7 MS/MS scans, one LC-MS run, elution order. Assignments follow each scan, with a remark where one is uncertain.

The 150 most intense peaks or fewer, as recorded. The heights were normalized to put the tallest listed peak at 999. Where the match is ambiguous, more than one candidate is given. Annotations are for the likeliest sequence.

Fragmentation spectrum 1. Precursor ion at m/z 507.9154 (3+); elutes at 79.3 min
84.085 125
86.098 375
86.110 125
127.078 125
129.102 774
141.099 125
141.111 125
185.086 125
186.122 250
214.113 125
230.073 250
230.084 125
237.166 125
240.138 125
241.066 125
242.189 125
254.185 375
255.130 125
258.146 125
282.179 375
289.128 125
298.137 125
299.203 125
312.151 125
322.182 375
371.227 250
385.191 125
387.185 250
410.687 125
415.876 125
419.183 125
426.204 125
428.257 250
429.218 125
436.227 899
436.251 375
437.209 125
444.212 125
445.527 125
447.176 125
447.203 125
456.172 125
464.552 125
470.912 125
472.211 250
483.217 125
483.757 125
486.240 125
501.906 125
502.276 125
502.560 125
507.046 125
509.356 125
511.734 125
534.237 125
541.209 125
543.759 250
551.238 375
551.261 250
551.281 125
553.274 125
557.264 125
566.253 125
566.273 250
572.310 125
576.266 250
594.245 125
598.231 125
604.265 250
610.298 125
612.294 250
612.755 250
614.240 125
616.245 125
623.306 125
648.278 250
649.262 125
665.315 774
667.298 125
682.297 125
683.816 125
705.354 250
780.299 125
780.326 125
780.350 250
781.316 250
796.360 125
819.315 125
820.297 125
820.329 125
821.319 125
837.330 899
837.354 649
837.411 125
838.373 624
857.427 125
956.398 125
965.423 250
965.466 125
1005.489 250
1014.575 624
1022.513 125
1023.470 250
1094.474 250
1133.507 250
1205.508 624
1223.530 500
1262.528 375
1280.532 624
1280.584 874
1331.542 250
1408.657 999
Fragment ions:
mz,ion
436.227,y(3)
665.315,y(5)
837.354,y(7)
1205.508,y(10)-H2O
1223.530,y(10)
86.098,imm(L/I)
282.179,b(2)-NH3
322.182,y(2)
387.185,internal KEE
428.257,b(3)
543.759,b(9)++
551.261,y(4)
648.278,y(5)-NH3
965.423,y(8)
1094.474,y(9)
141.099,b(2)-H2O++
299.203,b(2)
419.183,y(7)++
429.218,b(7)++
444.212,internal EEKG
483.217,y(8)++
486.240,b(8)++
501.906,prec-H2O+++
534.237,y(4)-NH3
667.298,y(11)-H2O++
780.326,y(6)
819.315,y(7)-H2O
820.329,y(7)-NH3
821.319,y(7)-NH3 iso1
857.427,b(7)
ID: [+57.0215]-LKEEKGDNDNFR
Conf.: possible
Alternatives: LK[+57.0215]EEKGDNDNFR, unlikely; LKEEK[+57.0215]GDNDNFR, unlikely; LKEE[+57.0215]KGDNDNFR, unlikely
Measured neutral mass: 1520.724 Da

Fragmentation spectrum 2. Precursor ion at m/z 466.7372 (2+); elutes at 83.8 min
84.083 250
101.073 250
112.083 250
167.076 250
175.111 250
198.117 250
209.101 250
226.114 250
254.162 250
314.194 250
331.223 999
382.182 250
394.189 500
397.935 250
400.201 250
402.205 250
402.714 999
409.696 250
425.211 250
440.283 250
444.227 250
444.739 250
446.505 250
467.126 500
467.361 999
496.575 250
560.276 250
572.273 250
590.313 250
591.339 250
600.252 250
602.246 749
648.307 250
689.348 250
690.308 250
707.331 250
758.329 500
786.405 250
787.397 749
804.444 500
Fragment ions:
mz,ion
331.223,y(2)
402.714,y(7)++
602.246,b(6)
787.397,y(7)-NH3
394.189,y(7)-NH3++
758.329,b(7)
101.073,a(1)
112.083,imm(R-NH3)
175.111,y(1)
198.117,a(2)
226.114,b(2)
314.194,y(2)-NH3
689.348,y(6)-H2O
690.308,y(6)-NH3
707.331,y(6)
786.405,y(7)-H2O
ID: [+57.0215]-APGFGDRR
Conf.: likely
Alternatives: none found
Measured neutral mass: 931.460 Da

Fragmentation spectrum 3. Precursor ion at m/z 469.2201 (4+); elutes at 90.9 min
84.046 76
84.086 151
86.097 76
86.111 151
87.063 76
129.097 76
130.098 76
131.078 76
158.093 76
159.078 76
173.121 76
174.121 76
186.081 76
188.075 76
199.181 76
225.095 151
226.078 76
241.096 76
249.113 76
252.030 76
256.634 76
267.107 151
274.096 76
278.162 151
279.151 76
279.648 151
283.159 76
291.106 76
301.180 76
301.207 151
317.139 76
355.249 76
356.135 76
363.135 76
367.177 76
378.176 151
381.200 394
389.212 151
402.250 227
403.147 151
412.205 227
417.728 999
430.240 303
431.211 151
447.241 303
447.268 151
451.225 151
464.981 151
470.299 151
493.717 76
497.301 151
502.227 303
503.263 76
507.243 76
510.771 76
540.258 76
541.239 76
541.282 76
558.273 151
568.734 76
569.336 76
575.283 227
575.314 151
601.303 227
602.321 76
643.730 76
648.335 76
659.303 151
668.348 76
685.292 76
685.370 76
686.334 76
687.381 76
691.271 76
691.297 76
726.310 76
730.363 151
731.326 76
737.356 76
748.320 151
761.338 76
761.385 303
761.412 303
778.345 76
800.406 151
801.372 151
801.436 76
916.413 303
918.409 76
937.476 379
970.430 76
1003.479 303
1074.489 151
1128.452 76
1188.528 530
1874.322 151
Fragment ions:
mz,ion
1188.528,y(11)
430.240,b(4)
502.227,y(4)
916.413,y(8)
1003.479,y(9)
412.205,b(4)-H2O
601.303,y(5)
278.162,y(2)
279.648,b(5)++
403.147,internal SDAE
464.981,prec-NH3++++
558.273,b(5)
730.363,y(6)
800.406,b(7)
801.372,y(7)
1074.489,y(10)
84.046,imm(E-H2O)
301.180,b(3)
356.135,internal SHM
493.717,y(9)-NH3++
540.258,b(5)-H2O
541.282,b(5)-NH3
668.348,b(6)-H2O
686.334,b(6)
778.345,y(14)-H2O++
ID: KTAEQQNASDAEVSHMK
Conf.: confident
Alternatives: none found
Modifications: none
Intensity explained: 32%
Bond coverage: 12 of 16
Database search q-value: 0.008
Measured neutral mass: 1872.851 Da
Termini: one end was not made by the enzyme

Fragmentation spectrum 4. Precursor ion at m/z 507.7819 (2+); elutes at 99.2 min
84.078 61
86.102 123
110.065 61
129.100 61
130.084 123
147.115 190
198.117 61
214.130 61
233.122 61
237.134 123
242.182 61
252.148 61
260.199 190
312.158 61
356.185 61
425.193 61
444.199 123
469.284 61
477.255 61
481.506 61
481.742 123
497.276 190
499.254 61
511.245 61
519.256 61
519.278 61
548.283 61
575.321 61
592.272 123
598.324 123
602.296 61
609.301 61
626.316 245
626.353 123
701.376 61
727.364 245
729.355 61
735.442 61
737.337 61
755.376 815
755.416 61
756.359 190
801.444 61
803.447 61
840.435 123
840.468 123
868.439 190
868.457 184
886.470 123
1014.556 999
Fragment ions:
mz,ion
1014.556,prec
755.376,b(6)
626.316,b(5)
147.115,y(1)
260.199,y(2)
497.276,b(4)
868.457,b(7)
130.084,y(1)-NH3
840.468,a(7)
129.100,y(1)-H2O
214.130,b(1)
499.254,prec-NH3++
609.301,b(5)-NH3
737.337,b(6)-H2O
801.444,y(7)
ID: [+57.0215]-RPSVEEIK
Conf.: likely
Alternatives: none found
Measured neutral mass: 1013.549 Da

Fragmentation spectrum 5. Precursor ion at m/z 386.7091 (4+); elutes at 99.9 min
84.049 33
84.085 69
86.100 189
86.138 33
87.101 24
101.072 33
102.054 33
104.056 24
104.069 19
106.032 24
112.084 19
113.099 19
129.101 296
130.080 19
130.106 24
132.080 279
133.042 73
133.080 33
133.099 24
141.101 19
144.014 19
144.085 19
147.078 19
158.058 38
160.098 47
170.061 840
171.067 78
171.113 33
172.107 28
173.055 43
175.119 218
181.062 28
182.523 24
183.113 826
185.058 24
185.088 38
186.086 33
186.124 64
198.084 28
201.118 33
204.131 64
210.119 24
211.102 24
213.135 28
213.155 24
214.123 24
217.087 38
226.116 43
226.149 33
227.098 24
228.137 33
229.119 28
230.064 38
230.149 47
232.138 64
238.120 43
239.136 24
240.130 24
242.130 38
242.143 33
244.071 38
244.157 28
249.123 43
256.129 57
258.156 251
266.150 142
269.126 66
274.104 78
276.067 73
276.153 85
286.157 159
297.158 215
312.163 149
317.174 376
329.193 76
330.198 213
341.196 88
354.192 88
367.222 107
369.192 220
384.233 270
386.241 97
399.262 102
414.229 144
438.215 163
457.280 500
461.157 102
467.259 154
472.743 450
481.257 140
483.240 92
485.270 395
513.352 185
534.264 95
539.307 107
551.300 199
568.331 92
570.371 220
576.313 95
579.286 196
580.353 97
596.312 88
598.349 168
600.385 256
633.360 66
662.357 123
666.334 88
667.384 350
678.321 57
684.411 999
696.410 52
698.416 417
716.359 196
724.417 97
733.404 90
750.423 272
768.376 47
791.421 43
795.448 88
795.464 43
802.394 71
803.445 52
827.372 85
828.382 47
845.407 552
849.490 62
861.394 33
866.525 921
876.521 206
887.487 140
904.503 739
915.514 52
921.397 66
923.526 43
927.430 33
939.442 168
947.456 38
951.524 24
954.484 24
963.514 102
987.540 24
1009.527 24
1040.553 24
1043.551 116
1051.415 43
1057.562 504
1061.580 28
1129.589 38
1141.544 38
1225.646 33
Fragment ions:
mz,ion
845.407,y(6)
1057.562,y(8)
457.280,a(5)
472.743,y(7)++
485.270,b(5)
317.174,b(3)
175.119,y(1)
716.359,y(5)
598.349,b(6)
438.215,y(11)+++
467.259,b(5)-H2O
414.229,b(4)
539.307,y(4)-NH3
386.241,a(4)
580.353,b(6)-H2O
827.372,y(6)-H2O
133.042,imm(C(cam))
256.129,internal SPA
230.149,b(2)
828.382,y(6)-H2O iso1
238.120,internal SPA-H2O
101.072,imm(Q)
102.054,imm(E)
927.430,y(7)-NH3
1225.646,y(10)
1040.553,y(8)-NH3
112.084,imm(R-NH3)
ID: TKSPALVEC[+57.0215]PQRR with an M+2 precursor
Conf.: probable
Alternatives: none found
Modifications: carbamidomethylation on C9
Intensity explained: 25%
Bond coverage: 8 of 12
Species: Helicobacter pylori
Measured neutral mass: 1542.807 Da (M+2 peak)

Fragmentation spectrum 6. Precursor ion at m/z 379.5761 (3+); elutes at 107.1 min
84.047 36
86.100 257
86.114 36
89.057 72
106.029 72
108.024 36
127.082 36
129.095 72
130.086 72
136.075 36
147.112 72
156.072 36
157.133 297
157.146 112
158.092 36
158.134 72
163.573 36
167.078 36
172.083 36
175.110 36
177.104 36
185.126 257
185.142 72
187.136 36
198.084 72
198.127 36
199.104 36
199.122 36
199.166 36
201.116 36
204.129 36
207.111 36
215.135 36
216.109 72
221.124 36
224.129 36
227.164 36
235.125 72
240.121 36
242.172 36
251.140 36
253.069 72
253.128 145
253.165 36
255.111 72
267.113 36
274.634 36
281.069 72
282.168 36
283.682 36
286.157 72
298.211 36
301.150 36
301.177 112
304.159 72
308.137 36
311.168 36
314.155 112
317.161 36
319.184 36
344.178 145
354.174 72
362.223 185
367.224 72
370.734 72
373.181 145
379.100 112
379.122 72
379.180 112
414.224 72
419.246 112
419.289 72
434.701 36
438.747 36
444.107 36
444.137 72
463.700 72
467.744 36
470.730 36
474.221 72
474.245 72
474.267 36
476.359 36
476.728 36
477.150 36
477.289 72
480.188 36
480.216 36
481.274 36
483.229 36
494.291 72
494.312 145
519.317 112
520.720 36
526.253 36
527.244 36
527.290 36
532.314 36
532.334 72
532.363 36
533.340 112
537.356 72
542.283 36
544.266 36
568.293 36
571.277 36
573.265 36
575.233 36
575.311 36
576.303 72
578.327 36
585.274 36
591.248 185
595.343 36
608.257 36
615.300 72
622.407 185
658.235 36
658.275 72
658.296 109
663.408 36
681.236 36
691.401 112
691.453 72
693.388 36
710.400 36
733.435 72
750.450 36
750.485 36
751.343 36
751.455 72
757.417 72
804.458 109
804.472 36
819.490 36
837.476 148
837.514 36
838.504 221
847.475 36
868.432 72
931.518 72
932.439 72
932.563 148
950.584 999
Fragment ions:
mz,ion
950.584,y(8)
157.133,a(2)
185.126,b(2)
622.407,y(5)
837.476,y(7)
932.563,y(8)-H2O
494.312,y(4)
419.246,y(7)++
130.086,y(1)-NH3
147.112,y(1)
158.134,a(2) iso1
367.224,b(4)-H2O
477.289,y(4)-NH3
532.334,y(9)++
733.435,y(6)-NH3
751.455,y(6) iso1
298.211,b(3)
750.450,y(6)
819.490,y(7)-H2O
ID: ALLSQKPHLK with an M+2 precursor
Conf.: possible
Alternatives: AILSQKPHLK with an M+2 precursor, possible
Measured neutral mass: 1135.706 Da (M+2 peak)

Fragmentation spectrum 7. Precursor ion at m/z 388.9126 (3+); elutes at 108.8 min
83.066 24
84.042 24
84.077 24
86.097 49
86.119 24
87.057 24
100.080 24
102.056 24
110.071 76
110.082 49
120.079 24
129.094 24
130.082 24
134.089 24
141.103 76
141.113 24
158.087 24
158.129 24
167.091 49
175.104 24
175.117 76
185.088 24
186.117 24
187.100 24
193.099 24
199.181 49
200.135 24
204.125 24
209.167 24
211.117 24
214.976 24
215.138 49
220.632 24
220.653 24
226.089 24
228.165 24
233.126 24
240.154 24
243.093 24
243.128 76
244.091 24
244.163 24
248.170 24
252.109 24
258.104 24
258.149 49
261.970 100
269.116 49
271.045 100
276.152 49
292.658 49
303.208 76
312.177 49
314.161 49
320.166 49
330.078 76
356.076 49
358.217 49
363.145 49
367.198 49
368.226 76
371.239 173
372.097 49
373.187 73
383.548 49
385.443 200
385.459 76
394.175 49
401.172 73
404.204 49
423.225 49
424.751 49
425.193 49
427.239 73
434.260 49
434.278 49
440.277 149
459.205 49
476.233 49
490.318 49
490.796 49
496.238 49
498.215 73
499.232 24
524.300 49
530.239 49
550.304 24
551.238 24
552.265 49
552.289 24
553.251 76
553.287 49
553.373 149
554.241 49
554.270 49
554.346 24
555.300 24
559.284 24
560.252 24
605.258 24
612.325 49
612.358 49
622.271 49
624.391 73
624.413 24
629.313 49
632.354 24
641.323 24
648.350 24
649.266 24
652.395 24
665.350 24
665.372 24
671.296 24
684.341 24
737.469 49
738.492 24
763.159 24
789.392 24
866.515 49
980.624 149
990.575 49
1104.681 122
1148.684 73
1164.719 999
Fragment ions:
mz,ion
1164.719,prec
440.277,y(3)
553.373,y(4)
110.071,imm(H)
141.103,b(2)-H2O++
175.117,y(1)
303.208,y(2)
624.391,y(5)
86.097,imm(L/I)
423.225,y(3)-NH3
424.751,y(7)-H2O++
490.318,y(8)++
524.300,b(4)-NH3
612.358,b(5)
737.469,y(6)
866.515,y(7)
990.575,b(8)
84.042,imm(E-H2O)
84.077,imm(K-NH3)
102.056,imm(E)
158.087,y(1)-NH3
158.129,a(1)
186.117,b(1)
220.632,y(3)++
ID: [+57.0215]-KLELALHKR
Conf.: likely
Alternatives: K[+57.0215]LELALHKR, unlikely
Species: Helicobacter pylori
Measured neutral mass: 1163.716 Da

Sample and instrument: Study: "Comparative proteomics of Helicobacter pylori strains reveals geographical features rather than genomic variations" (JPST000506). Recorded for this sample: organism: Helicobacter pylori. Enzyme: trypsin.